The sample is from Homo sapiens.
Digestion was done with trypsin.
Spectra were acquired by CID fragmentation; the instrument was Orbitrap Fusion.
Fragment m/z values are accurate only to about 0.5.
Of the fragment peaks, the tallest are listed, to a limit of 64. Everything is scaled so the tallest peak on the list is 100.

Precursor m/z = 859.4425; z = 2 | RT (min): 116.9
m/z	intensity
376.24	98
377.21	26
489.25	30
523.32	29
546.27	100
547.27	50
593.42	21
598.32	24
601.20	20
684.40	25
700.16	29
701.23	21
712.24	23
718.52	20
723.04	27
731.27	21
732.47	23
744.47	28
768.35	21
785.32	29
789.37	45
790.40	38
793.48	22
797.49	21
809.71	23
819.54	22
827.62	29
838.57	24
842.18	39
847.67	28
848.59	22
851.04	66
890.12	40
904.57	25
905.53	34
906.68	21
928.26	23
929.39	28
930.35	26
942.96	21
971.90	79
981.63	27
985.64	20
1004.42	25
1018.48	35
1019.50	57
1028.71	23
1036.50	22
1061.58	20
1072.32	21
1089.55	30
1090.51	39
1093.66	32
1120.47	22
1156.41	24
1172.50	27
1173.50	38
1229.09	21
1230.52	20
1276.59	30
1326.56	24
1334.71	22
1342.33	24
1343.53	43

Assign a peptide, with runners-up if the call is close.
1. IVDDWANDGWGLK[TMT6plex]	very strong

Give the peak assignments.
376.24: y1, 489.25: y2, 546.27: y3, 732.47: y4, 789.37: y5, 904.57: y6, 1018.48: y7, 1089.55: y8, 700.16: b6, 929.39: b8, 1172.50: b10, 601.20: a5, 377.21: y1 13C

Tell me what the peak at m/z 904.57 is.
The signal at m/z 904.57 corresponds to y6, namely the last 6 residues (DGWGLK), charge 1+.

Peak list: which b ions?
b6, b8 and b10.

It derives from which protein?
Calnexin (CANX, P27824), residues 446 to 458.